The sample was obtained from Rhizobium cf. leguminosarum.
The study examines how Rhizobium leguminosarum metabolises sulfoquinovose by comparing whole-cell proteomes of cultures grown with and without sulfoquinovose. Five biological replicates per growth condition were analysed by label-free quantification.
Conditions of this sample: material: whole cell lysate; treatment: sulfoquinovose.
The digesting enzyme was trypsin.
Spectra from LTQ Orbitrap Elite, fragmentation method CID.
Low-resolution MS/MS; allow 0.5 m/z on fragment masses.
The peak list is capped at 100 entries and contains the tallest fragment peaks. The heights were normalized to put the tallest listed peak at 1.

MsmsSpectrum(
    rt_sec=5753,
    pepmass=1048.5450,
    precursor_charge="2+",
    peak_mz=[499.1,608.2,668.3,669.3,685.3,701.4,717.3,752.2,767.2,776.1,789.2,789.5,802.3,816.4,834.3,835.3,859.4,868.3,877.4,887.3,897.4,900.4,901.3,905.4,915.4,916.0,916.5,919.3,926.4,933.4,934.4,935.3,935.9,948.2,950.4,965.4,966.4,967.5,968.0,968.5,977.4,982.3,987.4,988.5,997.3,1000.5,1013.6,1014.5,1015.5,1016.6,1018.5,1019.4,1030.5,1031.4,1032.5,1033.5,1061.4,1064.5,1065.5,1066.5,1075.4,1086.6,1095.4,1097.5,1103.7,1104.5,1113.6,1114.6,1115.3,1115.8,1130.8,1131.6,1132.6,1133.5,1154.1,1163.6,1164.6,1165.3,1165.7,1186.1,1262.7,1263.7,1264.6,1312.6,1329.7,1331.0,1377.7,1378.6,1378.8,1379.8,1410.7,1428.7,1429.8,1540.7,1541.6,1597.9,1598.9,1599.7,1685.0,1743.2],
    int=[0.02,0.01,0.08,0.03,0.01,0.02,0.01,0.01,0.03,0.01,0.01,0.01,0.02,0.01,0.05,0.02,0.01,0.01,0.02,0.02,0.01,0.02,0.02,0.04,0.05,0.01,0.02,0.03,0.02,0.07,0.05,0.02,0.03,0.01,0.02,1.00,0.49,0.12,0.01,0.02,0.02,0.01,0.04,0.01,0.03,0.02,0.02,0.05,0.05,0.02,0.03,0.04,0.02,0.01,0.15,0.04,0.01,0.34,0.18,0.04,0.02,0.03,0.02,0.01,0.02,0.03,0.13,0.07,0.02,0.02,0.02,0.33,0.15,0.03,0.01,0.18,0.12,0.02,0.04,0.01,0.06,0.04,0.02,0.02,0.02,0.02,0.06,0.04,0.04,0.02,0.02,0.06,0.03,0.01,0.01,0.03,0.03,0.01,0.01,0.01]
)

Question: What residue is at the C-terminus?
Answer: Arginine [R].

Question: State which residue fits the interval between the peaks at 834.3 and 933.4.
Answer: The spacing of 99.1 matches valine (V), whose residue mass is 99.1.

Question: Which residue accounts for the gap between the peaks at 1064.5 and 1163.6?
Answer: The separation is 99.1, consistent with valine (V) at residue mass 99.1.

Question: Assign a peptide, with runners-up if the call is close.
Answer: LLAGGSGYDVVVPTVSFMQR, probability 99%

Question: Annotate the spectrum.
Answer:
ion	m/z
y5	668.3
y6	767.2
y8	965.4
y9	1064.5
y10	1163.6
y11	1262.7
y12	1377.7
y14	1597.9
b9	834.3
b10	933.4
b11	1032.5
b12	1131.6
b15	1428.7
b8-H2O	701.4
b10-H2O	915.4
b11-H2O	1014.5
b12-H2O	1113.6
b15-H2O	1410.7
a10	905.4
a12	1103.7
y5 iso1	669.3
b9 iso1	835.3
b10 iso1	934.4
y8 iso1	966.4
b11 iso1	1033.5
y9 iso1	1065.5
b12-H2O iso1	1114.6
b12 iso1	1132.6
y10 iso1	1164.6
y11 iso1	1263.7
y12 iso1	1378.6
b15 iso1	1429.8
y14 iso1	1598.9

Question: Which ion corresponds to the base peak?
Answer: mz=965.4; ion=y8; description=the last 8 residues (PTVSFMQR), charge 1+